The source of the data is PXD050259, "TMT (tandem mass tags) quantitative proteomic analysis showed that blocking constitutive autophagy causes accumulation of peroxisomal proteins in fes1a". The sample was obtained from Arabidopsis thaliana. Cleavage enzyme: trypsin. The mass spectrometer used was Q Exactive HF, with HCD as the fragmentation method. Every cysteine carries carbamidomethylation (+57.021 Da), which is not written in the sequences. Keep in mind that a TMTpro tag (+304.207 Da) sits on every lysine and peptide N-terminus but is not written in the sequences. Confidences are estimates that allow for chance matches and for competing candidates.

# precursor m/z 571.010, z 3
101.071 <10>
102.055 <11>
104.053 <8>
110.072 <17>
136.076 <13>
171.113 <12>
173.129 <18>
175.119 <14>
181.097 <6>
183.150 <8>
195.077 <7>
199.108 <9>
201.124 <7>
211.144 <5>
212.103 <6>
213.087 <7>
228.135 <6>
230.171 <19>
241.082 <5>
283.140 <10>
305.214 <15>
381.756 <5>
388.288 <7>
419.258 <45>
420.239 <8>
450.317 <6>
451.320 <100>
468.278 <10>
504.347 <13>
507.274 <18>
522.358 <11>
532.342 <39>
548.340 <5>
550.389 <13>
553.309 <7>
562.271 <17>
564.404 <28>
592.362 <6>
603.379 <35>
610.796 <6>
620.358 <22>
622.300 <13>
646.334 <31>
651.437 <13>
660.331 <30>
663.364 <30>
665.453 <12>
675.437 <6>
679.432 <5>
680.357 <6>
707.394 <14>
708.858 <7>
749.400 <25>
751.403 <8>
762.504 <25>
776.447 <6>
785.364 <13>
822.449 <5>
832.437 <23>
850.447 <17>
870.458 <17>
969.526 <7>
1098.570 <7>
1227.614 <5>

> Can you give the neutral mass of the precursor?
1710.008 Da, obtained as 3 × (m/z − 1.00728).

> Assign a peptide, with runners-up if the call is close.
- DSLETVPTIK	0.99

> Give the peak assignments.
immonium E (102.055) | cleaved tag (305.214) | y4^2 (381.756) | b1 (420.239) | y1 (451.320) | b2 (507.274) | y2 (564.404) | a3 (592.362) | b3 (620.358) | y3 (665.453) | b4 (749.400) | y4 (762.504) | a5 (822.449) | b5-H2O (832.437) | b5 (850.447)
Probably mixed in: SVGDLTSADLK, charge 3, m/z 572.00; its peaks: b3 (548.340) | b4 (663.364) | y3 (679.432) | b5 (776.447)